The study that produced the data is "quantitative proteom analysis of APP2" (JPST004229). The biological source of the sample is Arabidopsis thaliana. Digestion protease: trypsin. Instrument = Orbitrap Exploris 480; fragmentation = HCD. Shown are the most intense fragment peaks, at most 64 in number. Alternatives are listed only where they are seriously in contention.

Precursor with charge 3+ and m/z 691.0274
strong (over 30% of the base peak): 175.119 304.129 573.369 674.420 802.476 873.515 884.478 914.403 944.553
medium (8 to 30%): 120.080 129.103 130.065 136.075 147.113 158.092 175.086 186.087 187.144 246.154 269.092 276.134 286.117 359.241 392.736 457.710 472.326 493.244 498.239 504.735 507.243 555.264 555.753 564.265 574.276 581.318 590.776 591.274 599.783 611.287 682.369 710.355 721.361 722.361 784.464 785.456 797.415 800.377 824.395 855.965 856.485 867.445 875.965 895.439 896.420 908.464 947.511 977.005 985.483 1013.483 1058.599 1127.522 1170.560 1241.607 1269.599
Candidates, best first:
#1 TW[+15.9949]GGRPENVNAAQTTLLAR: moderate
Observed mass: 2070.060 Da
Matched peaks: 802.48 -> y7; 884.48 -> y17^2; 674.42 -> y6; 873.52 -> y8; 573.37 -> y5; 944.55 -> y9; 304.13 -> b2; 175.12 -> y1; 914.40 -> b8; 1058.60 -> y10; 985.48 -> a9; 875.97 -> y17-NH3^2; 1013.48 -> b9; 359.24 -> y3; 599.78 -> b11^2; 276.13 -> a2; 785.46 -> y7-NH3; 472.33 -> y4; 564.27 -> b10^2; 1269.60 -> b12; 1127.52 -> b10; 457.71 -> b8^2; 392.74 -> y7-H2O^2; 555.26 -> b10-H2O^2; 246.15 -> y2; 856.49 -> y8-NH3; 158.09 -> y1-NH3; 186.09 -> internal-NA; 591.27 -> b11-NH3^2; 574.28 -> b5; 855.97 -> y16^2; 507.24 -> b9^2; 498.24 -> b9-H2O^2; 590.78 -> b11-H2O^2; 784.46 -> y7-H2O; 1241.61 -> a12; 286.12 -> b2-H2O; 555.75 -> b10-NH3^2; 977.01 -> y18-NH3^2; 800.38 -> b7